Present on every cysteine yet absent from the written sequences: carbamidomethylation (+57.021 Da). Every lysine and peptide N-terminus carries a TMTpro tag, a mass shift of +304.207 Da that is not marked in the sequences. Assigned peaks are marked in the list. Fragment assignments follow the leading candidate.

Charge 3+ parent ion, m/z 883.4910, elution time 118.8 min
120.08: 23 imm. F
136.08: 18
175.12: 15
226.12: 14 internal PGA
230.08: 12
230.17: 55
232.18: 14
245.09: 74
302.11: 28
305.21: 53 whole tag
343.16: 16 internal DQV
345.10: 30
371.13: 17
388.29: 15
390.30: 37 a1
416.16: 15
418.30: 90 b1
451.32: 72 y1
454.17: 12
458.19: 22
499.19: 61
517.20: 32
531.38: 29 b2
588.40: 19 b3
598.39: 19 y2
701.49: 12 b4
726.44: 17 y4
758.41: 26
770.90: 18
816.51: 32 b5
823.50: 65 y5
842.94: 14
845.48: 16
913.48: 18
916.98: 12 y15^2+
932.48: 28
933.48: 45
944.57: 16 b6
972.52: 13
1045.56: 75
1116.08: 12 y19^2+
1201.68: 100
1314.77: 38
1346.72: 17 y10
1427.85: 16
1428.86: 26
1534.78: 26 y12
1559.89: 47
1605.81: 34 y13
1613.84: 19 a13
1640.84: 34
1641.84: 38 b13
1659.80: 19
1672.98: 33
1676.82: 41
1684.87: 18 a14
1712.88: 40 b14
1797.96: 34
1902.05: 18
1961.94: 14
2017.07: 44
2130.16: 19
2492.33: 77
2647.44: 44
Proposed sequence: IIGLDQVAGMSETALPGAFK, carrying a sodium ion in place of a proton (+21.982 Da) at an undetermined site (90%)
Organism: Mus musculus; Observed mass: 2647.451 Da

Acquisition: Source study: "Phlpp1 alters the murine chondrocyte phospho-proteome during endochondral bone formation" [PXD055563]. Sample from Mus musculus. Recorded for this sample: material: chondrocytes; extract: total protein (unenriched); fraction: 03. Digested with trypsin. Acquisition instrument: Orbitrap Fusion Lumos.